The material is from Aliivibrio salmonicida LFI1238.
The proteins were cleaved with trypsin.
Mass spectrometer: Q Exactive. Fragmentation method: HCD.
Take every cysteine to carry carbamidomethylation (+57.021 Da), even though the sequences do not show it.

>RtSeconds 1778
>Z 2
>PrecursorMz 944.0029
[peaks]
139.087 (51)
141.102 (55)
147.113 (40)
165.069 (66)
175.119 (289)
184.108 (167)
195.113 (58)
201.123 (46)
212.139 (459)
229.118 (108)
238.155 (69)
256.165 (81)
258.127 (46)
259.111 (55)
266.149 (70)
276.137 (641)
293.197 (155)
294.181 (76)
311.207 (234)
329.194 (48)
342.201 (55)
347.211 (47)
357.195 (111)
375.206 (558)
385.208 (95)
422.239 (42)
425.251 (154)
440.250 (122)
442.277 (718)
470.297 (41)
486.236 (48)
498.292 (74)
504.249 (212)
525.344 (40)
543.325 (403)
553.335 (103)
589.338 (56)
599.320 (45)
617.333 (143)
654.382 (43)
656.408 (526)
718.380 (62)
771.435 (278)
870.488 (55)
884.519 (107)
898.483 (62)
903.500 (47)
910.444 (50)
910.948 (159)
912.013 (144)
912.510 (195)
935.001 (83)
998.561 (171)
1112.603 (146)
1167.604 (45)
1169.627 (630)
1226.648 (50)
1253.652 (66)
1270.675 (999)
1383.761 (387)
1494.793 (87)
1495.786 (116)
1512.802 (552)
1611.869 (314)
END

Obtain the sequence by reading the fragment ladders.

The uncharged mass of the precursor at m/z 944.0029 (2+) is 1885.991 Da.

y series read C-terminus first; origin at water plus a proton (19.018):
y1 175.119: +156.101 = R
y? 442.277: +267.158 = an open gap
y? 543.325: +101.048 = T
y? 656.408: +113.083 = L/I
y? 771.435: +115.027 = D
y? 884.519: +113.084 = L/I
y? 998.561: +114.042 = N
y? 1112.603: +114.042 = N
y? 1169.627: +57.024 = G
y? 1270.675: +101.048 = T
y? 1383.761: +113.086 = L/I
y? 1512.802: +129.041 = E
y? 1611.869: +99.067 = V
Subtracting the last y ion from MH+: 275.13 = a gap, perhaps F + Q, or K + M(+15.99)

From a start of one proton (1.007), the b ions read from the N-terminal end:
b2 276.137: +275.130 = a gap, perhaps F + Q, or K + M(+15.99)
b3 375.206: +99.069 = V
b4 504.249: +129.043 = E
b5 617.333: +113.084 = L/I
b6 718.380: +101.047 = T

Combined: <275.130>VELTGNNLDLT<267.158>R. These steps give only the mass of each gap. L stands for leucine or isoleucine, which have the same mass.

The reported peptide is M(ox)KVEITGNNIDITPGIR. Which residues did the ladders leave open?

The gap of 275.130 is M(ox)K, calculated 275.130.
The gap of 267.158 is PGI, calculated 267.158.
Calculated mass 1885.993 Da; observed 1885.991 Da.

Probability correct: 99%
Fragment assignments: 175.119 is y1, 442.277 is y4, 543.325 is y5, 656.408 is y6, 771.435 is y7, 884.519 is y8, 998.561 is y9, 1112.603 is y10, 1169.627 is y11, 1270.675 is y12, 1383.761 is y13, 1512.802 is y14, 1611.869 is y15, 870.488 is y16^2+, 276.137 is b2, 375.206 is b3, 504.249 is b4, 617.333 is b5, 718.380 is b6, 425.251 is y4-17, 1253.652 is y12-17, 1494.793 is y14-18, 1495.786 is y14-17, 212.139 is b2-64, 258.127 is b2-18, 259.111 is b2-17, 311.207 is b3-64, 357.195 is b3-18, 440.250 is b4-64, 486.236 is b4-18, 553.335 is b5-64, 599.320 is b5-18, 654.382 is b6-64, 1167.604 is b11-64, 347.211 is a3, 589.338 is a5, 935.001 is prec-18^2+, 201.123 is internal-VE-28, 229.118 is internal-VE, 342.201 is internal-VEI, 470.297 is internal-KVEI